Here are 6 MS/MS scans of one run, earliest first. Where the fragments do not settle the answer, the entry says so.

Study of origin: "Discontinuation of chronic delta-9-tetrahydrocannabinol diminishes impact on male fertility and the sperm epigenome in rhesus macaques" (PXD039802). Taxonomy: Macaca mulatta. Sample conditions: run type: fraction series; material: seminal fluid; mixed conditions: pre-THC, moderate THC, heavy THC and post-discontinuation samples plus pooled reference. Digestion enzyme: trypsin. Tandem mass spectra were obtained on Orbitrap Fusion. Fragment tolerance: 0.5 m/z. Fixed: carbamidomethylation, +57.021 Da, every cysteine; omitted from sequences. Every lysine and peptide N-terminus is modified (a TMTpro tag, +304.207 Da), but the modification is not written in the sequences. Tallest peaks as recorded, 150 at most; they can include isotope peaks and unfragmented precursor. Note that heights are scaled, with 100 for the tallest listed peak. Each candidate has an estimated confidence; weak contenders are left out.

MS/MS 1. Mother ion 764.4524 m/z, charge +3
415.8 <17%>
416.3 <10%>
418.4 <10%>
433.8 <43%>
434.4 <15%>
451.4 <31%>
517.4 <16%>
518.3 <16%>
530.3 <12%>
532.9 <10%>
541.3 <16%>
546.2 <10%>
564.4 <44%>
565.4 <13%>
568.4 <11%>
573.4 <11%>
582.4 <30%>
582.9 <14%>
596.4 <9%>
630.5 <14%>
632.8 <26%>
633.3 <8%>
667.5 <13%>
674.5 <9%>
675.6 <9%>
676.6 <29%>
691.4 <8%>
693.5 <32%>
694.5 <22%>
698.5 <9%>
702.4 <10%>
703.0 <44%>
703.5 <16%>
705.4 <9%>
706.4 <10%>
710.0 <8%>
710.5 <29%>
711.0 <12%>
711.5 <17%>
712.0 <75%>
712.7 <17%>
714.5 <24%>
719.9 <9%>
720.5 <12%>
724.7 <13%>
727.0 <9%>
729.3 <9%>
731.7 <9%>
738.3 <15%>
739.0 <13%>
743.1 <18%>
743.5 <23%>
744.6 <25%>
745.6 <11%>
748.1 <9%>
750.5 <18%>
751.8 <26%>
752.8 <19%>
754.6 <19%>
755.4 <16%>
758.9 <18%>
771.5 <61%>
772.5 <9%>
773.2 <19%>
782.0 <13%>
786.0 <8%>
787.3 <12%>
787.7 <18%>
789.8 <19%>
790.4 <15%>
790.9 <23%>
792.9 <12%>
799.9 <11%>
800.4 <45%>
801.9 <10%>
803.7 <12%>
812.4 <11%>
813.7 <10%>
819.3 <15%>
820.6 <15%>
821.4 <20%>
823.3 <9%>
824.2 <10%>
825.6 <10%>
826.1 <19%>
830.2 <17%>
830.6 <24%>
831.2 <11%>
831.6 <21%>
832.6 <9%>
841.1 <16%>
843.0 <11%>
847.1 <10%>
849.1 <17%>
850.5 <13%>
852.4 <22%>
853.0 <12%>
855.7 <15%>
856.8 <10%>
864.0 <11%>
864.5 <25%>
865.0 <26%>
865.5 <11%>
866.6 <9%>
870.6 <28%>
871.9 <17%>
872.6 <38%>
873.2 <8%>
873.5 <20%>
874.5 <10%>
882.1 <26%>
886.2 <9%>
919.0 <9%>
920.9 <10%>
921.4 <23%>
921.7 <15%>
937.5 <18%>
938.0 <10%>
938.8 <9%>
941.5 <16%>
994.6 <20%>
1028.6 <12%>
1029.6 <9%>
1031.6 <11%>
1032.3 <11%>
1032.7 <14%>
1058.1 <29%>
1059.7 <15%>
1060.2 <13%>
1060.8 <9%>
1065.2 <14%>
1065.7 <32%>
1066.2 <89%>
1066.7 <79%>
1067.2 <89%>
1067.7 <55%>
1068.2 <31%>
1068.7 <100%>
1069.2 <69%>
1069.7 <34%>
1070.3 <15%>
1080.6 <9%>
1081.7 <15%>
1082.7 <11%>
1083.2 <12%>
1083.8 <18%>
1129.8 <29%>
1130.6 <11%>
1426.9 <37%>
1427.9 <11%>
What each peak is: none made
Proposed peptide: unassigned

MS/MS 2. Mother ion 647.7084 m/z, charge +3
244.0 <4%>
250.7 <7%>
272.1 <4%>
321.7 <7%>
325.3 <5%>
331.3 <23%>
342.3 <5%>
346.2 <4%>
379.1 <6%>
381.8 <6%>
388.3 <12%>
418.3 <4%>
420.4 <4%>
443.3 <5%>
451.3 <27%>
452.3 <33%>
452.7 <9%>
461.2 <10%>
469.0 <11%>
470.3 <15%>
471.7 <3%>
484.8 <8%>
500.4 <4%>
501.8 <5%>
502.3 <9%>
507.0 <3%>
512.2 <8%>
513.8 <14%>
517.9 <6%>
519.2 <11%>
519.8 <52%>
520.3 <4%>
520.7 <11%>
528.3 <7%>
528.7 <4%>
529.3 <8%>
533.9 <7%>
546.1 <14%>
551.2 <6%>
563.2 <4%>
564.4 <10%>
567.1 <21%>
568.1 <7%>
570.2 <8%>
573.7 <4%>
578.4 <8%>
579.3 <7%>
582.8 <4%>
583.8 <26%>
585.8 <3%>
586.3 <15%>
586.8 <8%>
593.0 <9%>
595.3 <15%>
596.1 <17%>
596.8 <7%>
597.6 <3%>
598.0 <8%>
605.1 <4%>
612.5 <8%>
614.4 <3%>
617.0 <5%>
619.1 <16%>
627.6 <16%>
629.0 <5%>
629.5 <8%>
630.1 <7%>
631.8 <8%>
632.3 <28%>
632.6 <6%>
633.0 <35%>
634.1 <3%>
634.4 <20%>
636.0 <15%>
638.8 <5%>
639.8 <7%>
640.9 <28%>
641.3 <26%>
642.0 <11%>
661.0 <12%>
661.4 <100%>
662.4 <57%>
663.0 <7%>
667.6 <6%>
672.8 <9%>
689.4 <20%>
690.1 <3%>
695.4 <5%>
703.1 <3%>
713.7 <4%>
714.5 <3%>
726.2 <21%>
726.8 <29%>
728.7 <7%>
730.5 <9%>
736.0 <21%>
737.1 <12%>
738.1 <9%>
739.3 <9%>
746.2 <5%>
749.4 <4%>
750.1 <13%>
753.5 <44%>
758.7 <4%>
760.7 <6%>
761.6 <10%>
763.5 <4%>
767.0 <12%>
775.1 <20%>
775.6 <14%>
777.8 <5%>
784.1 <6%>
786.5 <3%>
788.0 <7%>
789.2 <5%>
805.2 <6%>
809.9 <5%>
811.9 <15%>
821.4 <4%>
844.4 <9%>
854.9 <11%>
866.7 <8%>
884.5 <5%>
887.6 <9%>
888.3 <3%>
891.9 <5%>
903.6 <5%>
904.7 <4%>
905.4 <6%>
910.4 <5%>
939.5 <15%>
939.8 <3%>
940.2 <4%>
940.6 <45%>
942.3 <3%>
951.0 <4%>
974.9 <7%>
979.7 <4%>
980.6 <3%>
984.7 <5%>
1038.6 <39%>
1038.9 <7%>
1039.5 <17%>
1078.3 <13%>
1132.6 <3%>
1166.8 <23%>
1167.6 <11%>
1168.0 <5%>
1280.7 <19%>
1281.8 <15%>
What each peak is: 451.3 y1 +K; 564.4 y2 +L; 661.4 y3 +P; 331.3 y3++; 775.6 y4 +N; 388.3 y4++; 903.6 y5 +Q; 452.3 y5++; 502.3 y6++ +V; 726.2 y9++ +YVW; 761.6 y10++ +A; 753.5 b4; 939.5 b5 +W; 470.3 b5++; 1038.6 b6 +V; 519.8 b6++; 583.8 b7++ +Q; 1280.7 b8 +N; 640.9 b8++; 689.4 b9++ +P; 461.2 b5-H2O++; 904.7 y5 isotope; 1281.8 b8 isotope
Proposed peptide: N(+0.98)AYVWVQNPLK
Match confidence: probable, 95%
Bonds covered: 9 of 10; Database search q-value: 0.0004; Order taken from the database: Y3-V4

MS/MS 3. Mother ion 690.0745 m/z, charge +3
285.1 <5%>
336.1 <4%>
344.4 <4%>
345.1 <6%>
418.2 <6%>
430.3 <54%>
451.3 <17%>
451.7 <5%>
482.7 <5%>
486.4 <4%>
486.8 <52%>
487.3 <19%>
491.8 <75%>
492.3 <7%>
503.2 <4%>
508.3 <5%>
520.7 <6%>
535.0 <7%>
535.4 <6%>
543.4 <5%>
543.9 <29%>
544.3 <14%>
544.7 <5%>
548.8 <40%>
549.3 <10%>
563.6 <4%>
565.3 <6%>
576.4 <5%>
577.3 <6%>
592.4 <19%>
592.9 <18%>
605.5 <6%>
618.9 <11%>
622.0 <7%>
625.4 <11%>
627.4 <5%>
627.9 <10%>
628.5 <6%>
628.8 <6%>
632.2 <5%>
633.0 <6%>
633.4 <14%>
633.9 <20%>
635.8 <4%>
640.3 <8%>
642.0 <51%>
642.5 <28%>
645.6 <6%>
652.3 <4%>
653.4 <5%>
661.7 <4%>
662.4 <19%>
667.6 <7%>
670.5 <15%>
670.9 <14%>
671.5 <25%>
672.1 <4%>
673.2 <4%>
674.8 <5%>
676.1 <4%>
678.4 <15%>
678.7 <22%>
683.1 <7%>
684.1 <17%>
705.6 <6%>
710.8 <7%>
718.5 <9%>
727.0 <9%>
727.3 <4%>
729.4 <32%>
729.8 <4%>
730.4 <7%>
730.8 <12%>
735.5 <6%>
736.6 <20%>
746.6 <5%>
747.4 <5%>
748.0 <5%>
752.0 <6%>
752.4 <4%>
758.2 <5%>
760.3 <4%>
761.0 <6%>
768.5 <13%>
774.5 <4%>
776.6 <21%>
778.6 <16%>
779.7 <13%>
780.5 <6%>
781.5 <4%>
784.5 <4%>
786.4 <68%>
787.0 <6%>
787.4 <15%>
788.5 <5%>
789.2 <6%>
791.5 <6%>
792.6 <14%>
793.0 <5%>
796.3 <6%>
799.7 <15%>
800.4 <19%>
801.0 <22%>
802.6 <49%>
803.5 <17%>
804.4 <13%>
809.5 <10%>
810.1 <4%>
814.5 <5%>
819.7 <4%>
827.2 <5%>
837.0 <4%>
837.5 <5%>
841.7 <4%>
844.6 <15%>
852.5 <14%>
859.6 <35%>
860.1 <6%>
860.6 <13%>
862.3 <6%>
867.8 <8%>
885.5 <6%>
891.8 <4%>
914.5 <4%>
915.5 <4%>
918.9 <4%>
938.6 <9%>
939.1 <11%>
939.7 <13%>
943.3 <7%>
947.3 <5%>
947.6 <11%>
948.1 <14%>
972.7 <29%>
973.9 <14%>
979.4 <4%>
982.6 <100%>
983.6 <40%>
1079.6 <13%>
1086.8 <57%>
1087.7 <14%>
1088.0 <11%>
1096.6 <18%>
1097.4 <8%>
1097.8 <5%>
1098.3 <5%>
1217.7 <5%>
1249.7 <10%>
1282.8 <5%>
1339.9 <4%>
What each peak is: 729.4 y6; 786.4 y7 +G; 885.5 y8 +V; 982.6 y9 +P; 491.8 y9++; 1096.6 y10 +N; 548.8 y10++; 633.9 y12++ +GL; 576.4 b3 +LGT; 802.6 b5 +LI; 859.6 b6 +G; 972.7 b7 +L; 1086.8 b8 +N; 543.9 b8++; 592.4 b9++ +P; 1282.8 b10 +V; 642.0 b10++; 1339.9 b11 +G; 670.5 b11++; 947.6 b16++; 1079.6 y10-NH3; 1249.7 y12-NH3; 671.5 b4-H2O; 938.6 b16-H2O++; 803.5 b5 isotope; 973.9 b7 isotope; 983.6 y9 isotope; 1087.7 b8 isotope; 1097.4 y10 isotope
Proposed peptide: LGTLIGLNPVGPESQIR
Match confidence: confident, 99%
Bonds covered: 9 of 16; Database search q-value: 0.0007; Order taken from the database: L1-T3, P12-I16

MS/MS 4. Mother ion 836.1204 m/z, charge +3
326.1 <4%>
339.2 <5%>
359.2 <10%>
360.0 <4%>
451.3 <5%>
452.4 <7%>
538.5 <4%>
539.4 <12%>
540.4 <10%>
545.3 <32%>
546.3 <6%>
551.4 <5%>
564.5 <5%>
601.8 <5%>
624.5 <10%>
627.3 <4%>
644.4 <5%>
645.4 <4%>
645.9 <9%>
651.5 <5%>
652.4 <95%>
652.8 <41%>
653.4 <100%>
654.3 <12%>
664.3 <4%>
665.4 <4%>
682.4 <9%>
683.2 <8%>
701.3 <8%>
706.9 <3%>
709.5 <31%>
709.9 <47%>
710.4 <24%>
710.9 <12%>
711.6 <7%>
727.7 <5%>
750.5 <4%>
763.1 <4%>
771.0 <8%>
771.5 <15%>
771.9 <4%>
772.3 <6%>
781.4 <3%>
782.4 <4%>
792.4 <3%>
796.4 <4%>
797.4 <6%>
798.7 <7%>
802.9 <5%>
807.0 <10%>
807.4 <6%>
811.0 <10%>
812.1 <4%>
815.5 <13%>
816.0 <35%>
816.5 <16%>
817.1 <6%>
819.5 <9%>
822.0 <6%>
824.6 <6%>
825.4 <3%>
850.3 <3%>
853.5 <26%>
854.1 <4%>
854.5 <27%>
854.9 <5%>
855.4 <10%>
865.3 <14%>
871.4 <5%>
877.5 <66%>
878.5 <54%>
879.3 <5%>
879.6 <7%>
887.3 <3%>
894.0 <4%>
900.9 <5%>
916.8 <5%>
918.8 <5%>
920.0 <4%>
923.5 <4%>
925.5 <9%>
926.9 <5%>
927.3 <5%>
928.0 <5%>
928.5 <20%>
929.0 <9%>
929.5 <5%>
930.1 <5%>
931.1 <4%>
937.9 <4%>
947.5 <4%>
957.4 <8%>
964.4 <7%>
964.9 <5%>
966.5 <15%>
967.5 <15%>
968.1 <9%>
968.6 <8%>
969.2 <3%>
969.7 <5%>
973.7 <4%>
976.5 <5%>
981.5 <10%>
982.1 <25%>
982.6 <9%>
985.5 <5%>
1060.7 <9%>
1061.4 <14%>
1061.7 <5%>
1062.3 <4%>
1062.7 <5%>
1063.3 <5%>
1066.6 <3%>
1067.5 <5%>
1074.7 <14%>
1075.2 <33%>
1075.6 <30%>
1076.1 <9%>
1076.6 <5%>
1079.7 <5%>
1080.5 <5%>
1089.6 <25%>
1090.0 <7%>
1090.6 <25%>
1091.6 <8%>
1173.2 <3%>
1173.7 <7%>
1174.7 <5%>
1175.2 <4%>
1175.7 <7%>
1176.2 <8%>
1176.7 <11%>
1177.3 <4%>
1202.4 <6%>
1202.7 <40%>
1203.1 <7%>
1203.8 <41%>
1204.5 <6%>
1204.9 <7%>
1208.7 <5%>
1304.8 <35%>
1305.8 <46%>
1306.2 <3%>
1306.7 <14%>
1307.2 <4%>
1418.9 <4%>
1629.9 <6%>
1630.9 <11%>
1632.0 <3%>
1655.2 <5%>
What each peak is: 359.2 y3 +PSR; 545.3 y4 +W; 682.4 y5 +H; 796.4 y6 +N; 853.5 y7 +G; 966.5 y8 +I; 1079.7 y9 +L; 1304.8 y11 +PQ; 652.8 y11++; 709.5 y12++ +L; 1629.9 y14 +PD; 815.5 y14++; 928.0 y16++ +PQ; 539.4 b2 +SF; 652.4 b3 +L; 877.5 b5 +PQ; 1089.6 b7 +PD; 1202.7 b8 +L; 771.0 b11++ +PQL; 981.5 b15++; 1074.7 b16++ +W; 624.5 a3; 546.3 y4 isotope
Proposed peptide: SFLPQPDLPQLIGNHWPSR
Match confidence: confident, 99%
Bonds covered: 12 of 18; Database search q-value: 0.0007; Order taken from the database: S1-F2, P4-Q5, P6-D7, P9-Q10, P17-R19

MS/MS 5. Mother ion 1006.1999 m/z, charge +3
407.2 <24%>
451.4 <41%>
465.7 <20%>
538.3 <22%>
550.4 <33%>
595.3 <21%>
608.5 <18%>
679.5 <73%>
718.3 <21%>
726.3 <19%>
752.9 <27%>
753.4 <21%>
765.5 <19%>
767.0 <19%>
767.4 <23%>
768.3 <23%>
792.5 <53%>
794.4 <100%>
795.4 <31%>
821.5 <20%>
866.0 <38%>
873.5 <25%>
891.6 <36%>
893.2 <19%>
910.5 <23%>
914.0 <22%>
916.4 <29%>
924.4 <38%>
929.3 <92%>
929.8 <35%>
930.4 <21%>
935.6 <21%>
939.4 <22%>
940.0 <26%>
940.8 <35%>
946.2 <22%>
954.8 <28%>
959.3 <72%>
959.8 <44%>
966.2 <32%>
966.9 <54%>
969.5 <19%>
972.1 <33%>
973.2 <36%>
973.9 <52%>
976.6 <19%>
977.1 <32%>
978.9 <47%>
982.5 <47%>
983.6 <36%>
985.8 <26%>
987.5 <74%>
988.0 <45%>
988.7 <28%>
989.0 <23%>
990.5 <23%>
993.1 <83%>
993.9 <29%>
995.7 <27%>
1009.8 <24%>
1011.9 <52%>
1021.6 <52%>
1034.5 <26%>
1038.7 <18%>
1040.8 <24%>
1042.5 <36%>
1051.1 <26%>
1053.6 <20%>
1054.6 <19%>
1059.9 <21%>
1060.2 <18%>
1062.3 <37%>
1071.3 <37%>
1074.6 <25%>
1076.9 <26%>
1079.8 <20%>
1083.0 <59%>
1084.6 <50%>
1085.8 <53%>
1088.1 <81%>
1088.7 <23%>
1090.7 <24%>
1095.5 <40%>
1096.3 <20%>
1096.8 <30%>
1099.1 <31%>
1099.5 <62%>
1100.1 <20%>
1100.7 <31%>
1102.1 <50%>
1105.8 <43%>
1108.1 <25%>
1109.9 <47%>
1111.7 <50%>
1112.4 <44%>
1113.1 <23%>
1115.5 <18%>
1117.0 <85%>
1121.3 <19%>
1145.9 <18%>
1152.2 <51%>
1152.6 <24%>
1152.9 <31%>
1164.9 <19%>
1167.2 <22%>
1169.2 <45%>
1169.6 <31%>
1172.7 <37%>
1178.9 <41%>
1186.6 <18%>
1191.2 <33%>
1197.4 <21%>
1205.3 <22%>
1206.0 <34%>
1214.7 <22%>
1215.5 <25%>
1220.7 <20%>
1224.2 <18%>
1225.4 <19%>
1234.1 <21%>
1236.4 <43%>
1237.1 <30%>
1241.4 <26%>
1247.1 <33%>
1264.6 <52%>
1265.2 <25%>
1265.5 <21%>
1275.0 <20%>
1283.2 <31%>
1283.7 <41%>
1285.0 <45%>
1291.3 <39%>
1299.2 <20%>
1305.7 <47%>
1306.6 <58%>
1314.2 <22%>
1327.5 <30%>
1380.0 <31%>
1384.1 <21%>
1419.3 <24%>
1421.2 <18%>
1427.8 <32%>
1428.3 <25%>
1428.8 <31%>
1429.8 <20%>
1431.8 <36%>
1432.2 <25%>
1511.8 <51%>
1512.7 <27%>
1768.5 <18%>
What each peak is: 451.4 y1 +K; 550.4 y2 +V; 679.5 y3 +E; 792.5 y4 +I; 595.3 y7++ +FLH; 752.9 y11++; 1111.7 y17++; 608.5 b3 +MTA; 794.4 b4 +W; 1511.8 b10; 914.0 b14++; 987.5 b15++ +F; 1112.4 b17++ +LH; 1169.2 b18++ +I; 1234.1 b19++ +E; 1283.2 b20++ +V; 795.4 b4 isotope; 1512.7 b10 isotope
Proposed peptide: MTAWPYLTQDGSGNFLHIEVK via the M+1 peak
Match confidence: likely, 70%
Other contenders: MTAWPYLTQ(+0.98)DGSGNFLHIEVK (unlikely, 15%)
Protein match: Complement C3 (LOC714514, A0A5F7ZKP5); Taxon: Macaca mulatta

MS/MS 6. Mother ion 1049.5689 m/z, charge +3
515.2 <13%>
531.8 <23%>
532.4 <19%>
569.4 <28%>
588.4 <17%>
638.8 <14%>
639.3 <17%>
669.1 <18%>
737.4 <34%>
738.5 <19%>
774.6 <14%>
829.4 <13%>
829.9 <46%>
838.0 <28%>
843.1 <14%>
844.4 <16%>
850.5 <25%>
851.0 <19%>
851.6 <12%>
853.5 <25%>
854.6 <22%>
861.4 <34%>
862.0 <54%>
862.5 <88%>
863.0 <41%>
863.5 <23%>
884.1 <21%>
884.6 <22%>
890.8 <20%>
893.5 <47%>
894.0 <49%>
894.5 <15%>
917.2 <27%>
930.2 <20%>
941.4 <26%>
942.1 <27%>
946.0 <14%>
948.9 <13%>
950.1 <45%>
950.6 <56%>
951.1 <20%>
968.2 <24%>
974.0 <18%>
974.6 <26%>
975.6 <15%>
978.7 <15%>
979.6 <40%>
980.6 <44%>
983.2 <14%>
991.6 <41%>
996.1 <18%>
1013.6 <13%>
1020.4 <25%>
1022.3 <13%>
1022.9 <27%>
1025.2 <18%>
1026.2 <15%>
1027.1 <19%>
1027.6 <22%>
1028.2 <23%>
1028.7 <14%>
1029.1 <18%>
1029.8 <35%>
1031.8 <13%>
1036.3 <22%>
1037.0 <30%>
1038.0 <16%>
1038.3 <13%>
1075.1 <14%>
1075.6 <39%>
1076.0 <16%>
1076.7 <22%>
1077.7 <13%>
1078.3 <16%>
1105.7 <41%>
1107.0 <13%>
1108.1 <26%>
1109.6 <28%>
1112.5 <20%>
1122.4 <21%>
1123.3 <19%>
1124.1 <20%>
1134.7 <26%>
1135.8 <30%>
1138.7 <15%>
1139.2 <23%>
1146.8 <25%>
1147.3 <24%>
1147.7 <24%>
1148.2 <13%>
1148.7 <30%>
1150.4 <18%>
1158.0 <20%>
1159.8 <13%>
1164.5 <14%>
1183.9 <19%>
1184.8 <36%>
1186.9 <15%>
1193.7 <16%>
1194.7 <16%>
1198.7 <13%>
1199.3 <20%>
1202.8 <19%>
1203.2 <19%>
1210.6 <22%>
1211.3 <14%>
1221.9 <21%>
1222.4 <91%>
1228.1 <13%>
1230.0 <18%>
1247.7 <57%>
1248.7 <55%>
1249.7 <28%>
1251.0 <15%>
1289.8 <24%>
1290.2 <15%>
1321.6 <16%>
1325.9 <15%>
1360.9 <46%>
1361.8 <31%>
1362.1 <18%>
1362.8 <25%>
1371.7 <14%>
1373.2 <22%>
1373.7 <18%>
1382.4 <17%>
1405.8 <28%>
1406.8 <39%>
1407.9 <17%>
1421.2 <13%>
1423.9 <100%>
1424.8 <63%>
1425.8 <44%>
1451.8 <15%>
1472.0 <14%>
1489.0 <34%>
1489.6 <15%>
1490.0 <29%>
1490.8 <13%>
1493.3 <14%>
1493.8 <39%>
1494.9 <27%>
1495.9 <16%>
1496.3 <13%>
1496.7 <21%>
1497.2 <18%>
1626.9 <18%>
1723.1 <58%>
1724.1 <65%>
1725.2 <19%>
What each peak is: 774.6 y7; 861.4 y8 +S; 974.6 y9 +L; 1075.6 y10 +T; 1146.8 y11 +A; 1247.7 y12 +T; 1360.9 y13 +L; 1489.0 y14 +Q; 1723.1 y16 +PH; 862.0 y16++; 1148.7 y21++; 569.4 b2 +TY; 737.4 b4 +PA; 850.5 b5 +L; 979.6 b6 +E; 1193.7 b8 +TL; 1423.9 b10 +TE; 893.5 b13++ +PHQ; 950.1 b14++ +L; 1036.3 b16++ +TA; 1186.9 b19++ +TLS; 738.5 b4 isotope; 975.6 y9 isotope; 1248.7 y12 isotope; 1361.8 y13 isotope; 1424.8 b10 isotope; 1724.1 y16 isotope
Proposed peptide: TYPALETLTEPHQLTATLSCVIGVAR via the M+1 peak
Match confidence: probable, 85%
Bonds covered: 14 of 25; Order taken from the database: T1-Y2, P3-A4, T7-L8, T9-E10, P11-H12, C20-R26